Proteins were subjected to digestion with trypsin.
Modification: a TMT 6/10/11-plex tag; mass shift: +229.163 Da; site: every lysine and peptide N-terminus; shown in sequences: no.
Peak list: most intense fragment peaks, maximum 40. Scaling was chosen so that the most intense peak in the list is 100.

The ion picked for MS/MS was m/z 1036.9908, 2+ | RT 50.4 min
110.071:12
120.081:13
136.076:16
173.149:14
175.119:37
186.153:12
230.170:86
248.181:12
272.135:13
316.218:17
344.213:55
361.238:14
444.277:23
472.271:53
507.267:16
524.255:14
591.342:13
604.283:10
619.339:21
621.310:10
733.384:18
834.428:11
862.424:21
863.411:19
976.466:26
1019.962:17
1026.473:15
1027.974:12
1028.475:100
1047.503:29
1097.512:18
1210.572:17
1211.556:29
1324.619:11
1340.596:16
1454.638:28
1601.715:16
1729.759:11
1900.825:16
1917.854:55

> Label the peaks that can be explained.
175.119  y1
507.267  y4
621.310  y5
863.411  y7
1026.473  y8
1097.512  y9
1211.556  y10
1340.596  y11
1454.638  y12
1601.715  y13
1729.759  y14
344.213  b1
472.271  b2
619.339  b3
733.384  b4
862.424  b5
976.466  b6
1047.503  b7
1210.572  b8
1324.619  b9
272.135  y2-NH3
604.283  y5-NH3
316.218  a1
444.277  a2
591.342  a3
834.428  a5
1028.475  p-NH3 2+
120.081  F immonium
136.076  Y immonium
230.170  intact tag

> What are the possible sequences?
NQFNENAYNQNAFNR (confidence 99%)

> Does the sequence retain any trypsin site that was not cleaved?
None were missed.

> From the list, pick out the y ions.
y1, y4, y5, y7, y8, y9, y10, y11, y12, y13 and y14.